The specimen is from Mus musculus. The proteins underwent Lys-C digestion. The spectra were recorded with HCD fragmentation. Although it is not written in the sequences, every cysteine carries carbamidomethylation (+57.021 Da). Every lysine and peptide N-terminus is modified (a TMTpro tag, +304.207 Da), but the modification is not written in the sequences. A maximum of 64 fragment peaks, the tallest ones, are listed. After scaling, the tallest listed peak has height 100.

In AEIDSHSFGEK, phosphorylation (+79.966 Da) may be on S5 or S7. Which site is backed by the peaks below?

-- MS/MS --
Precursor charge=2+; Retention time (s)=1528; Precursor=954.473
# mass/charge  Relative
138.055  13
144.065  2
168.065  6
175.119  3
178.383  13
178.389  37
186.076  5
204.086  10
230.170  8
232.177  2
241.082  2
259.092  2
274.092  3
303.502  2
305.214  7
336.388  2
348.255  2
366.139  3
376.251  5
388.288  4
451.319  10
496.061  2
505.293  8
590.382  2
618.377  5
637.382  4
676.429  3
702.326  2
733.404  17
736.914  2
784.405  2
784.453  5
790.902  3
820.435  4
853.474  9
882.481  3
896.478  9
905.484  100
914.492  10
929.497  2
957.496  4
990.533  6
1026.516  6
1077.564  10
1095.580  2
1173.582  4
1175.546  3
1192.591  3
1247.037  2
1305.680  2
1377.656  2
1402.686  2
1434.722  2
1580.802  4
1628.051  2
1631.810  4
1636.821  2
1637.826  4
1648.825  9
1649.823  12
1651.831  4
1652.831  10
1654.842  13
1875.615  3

Putting the modification on S7 matches b5 at 820.435 and b6 at 957.496; putting it on S5 does not. The peptide is AEIDSHS(ph)FGEK; the site is S7.

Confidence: 99%
Fragment ions:
- 905.484: precursor-H3PO4 2+
- 733.404: b4
- 1077.564: y7-H3PO4
- 451.319: y1
- 853.474: y5-H3PO4
- 505.293: b2
- 305.214: intact tag
- 990.533: y6-H3PO4
- 1026.516: b7-H3PO4
- 618.377: b3
- 784.453: y4
- 376.251: b1
- 957.496: b6
- 1173.582: b8-H3PO4
- 820.435: b5
- 637.382: y3
- 1192.591: y8-H3PO4
- 1175.546: y7
- 1305.680: y9-H3PO4
- 348.255: a1
- 929.497: a6
- 1434.722: y10-H3PO4
- 702.326: y9 2+
- 590.382: a3